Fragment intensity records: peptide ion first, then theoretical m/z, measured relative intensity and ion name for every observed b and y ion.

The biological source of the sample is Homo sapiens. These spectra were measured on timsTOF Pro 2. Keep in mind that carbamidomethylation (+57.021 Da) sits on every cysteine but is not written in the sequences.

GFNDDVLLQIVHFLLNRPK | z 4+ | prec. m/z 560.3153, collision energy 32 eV
(512.806, 610) = y8^2
(514.310, 452) = y4
(549.194, 494) = b5
(618.882, 725) = y10^2
(627.394, 284) = y5
(648.262, 610) = b6
(682.912, 925) = y11^2
(739.454, 799) = y12^2
(740.478, 757) = y6
(795.996, 862) = y13^2
(845.530, 999) = y14^2
(887.546, 789) = y7
(1017.578, 200) = y17^2
(1024.605, 799) = y8
(1123.673, 95) = y9

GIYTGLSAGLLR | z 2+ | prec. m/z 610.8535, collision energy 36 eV
(288.203, 57) = y2
(334.176, 314) = b3
(401.287, 95) = y3
(435.224, 19) = b4
(458.309, 91) = y4
(492.245, 96) = b5
(529.346, 223) = y5
(605.329, 123) = b6
(616.378, 818) = y6
(729.462, 213) = y7
(786.483, 999) = y8
(887.531, 656) = y9
(1050.594, 280) = y10

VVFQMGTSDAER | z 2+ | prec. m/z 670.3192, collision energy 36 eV
(346.213, 112) = b3
(375.199, 382) = y3
(474.271, 595) = b4
(577.258, 471) = y5
(678.305, 651) = y6
(735.327, 887) = y7
(866.367, 999) = y8
(994.426, 449) = y9
(1141.494, 415) = y10

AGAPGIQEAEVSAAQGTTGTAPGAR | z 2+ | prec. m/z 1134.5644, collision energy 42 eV
(400.230, 999) = y4
(467.261, 946) = b6
(471.267, 486) = y5
(572.315, 565) = y6
(724.362, 802) = b8
(730.384, 789) = y8
(831.432, 315) = y9
(1023.511, 526) = b11
(1087.549, 789) = y12
(1158.586, 237) = y13
(1245.618, 552) = y14
(1252.617, 565) = b14

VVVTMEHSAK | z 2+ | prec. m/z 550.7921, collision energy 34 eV
(399.260, 430) = b4
(442.241, 720) = y4
(571.283, 685) = y5
(702.324, 709) = y6
(803.372, 999) = y7
(902.440, 743) = y8

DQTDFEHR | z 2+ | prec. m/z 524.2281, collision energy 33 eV
(312.178, 293) = y2
(441.220, 433) = y3
(588.289, 480) = y4
(703.316, 513) = y5
(804.363, 999) = y6

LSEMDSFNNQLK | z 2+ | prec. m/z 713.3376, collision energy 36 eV
(461.206, 469) = b4
(502.298, 590) = y4
(616.341, 726) = y5
(763.410, 636) = y6
(810.334, 999) = b7
(850.442, 620) = y7
(965.469, 651) = y8
(1096.509, 833) = y9
(1225.552, 394) = y10
(1312.584, 136) = y11

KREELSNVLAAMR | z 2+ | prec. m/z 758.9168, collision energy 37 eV
(285.203, 888) = b2
(414.246, 999) = b3
(543.289, 904) = b4
(956.516, 491) = b8
(974.545, 856) = y9
(1211.674, 555) = b11
(1232.630, 476) = y11

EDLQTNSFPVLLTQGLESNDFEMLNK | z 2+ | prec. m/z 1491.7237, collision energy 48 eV
(505.280, 209) = y4
(634.323, 333) = y5
(935.411, 457) = b8
(1097.493, 86) = y9
(1226.536, 999) = y10
(1244.616, 171) = b11
(1625.748, 181) = y14